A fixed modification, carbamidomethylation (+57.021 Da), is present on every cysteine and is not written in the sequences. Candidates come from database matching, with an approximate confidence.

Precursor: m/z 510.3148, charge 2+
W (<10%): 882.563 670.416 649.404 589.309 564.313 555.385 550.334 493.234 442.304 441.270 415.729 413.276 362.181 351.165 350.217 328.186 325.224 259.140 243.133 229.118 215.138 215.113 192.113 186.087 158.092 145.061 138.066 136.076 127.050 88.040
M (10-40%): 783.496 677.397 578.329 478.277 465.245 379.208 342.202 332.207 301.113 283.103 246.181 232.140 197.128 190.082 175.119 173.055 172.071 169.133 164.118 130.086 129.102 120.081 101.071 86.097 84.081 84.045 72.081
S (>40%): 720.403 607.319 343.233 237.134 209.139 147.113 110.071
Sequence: HVIDLVPVK
Assignment confidence: very high, 99%
Theoretical neutral mass: 1018.6175 Da; Share of listed intensity explained: 62%
Assignments:
- y3, 343.233
- a2, 209.139
- imm(H), 110.071
- b2, 237.134
- y1, 147.113
- b6, 677.397
- b5, 578.329
- imm(L/I), 86.097
- internal-VP, 197.128
- y1-NH3, 130.086
- internal-VP-CO, 169.133
- imm(V), 72.081
- y1-H2O, 129.102
- b4, 465.245
- y7, 783.496
- imm(K-NH3), 84.081
- internal-IDL, 342.202
- y2, 246.181
- b3-H2O, 332.207
- internal-VID, 328.186
- a5, 550.334
- internal-VIDL, 441.270
- imm(D), 88.040
- b3, 350.217
- a6, 649.404
- y8, 882.563
- internal-ID, 229.118
- y5, 555.385
- y4, 442.304
- y3-H2O, 325.224
- y6, 670.416
Apparently also in the isolation window: DGQIEVFGR/2 at m/z 510.76, with b2 173.055, y1 175.119, y2 232.140, b3 301.113, y3 379.208, y4 478.277, y5 607.319, y6 720.403

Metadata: The sample under study is from Segatella baroniae B14. Prevotella bryantii B14 was grown anaerobically with or without monensin (ethanol vehicle control) and sampled over 72 h for label-free proteomics. The design compares monensin-treated and control cultures across time points, with triplicate cultures. Experimental condition: strain: B14; material: cells; medium: M2-B. Protein digestion was performed with trypsin. The instrument in this experiment was Q Exactive HF; ions were fragmented by HCD.